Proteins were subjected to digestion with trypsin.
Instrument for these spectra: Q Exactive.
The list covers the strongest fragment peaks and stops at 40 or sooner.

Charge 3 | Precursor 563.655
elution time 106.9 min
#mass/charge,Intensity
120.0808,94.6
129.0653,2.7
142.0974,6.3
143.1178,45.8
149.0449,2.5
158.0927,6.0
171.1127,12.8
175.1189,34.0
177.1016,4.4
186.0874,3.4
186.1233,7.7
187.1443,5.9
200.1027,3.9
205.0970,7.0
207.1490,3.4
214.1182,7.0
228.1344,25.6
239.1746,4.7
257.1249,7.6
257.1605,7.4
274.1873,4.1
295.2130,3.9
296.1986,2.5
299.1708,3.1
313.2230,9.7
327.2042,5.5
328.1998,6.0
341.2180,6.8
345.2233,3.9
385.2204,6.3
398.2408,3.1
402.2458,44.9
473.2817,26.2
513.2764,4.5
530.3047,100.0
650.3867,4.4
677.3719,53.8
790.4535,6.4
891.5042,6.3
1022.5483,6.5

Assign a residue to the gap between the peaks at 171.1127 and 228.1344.
The interval measures 57.0217 and matches glycine (G), residue mass 57.0215.

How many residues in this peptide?
It has 17 residues.

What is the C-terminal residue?
Arginine, written R.

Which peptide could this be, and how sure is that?
GLGIINVMTLFGAGAVR
Estimated confidence: 0.99

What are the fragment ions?
120.08 = imm. F | 129.07 = int GA | 143.12 = a2 | 158.09 = y1-NH3 | 171.11 = b2 | 175.12 = y1 | 177.10 = int FG-CO | 186.09 = int GAG | 186.12 = int NV-CO | 200.10 = int AGA | 205.10 = int FG | 214.12 = int NV | 228.13 = b3 | 257.12 = int GAGA | 257.16 = y2-NH3 | 274.19 = y2 | 299.17 = int AGAV | 313.22 = a4 | 327.20 = int INV | 328.20 = y3-NH3 | 341.22 = b4 | 345.22 = y3 | 385.22 = y4-NH3 | 398.24 = int GIIN | 402.25 = y4 | 473.28 = y5 | 513.28 = y6-NH3 | 530.30 = y6 | 650.39 = b7-NH3 | 677.37 = y7 | 790.45 = y8 | 891.50 = y9 | 1022.55 = y10

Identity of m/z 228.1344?
What appears at m/z 228.1344 is b3, namely the first 3 residues (GLG), charge 1+.

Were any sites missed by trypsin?
It has none.

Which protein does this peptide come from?
HPr kinase/phosphorylase (hprK, A0A0B6AQM2), residues 205 to 221.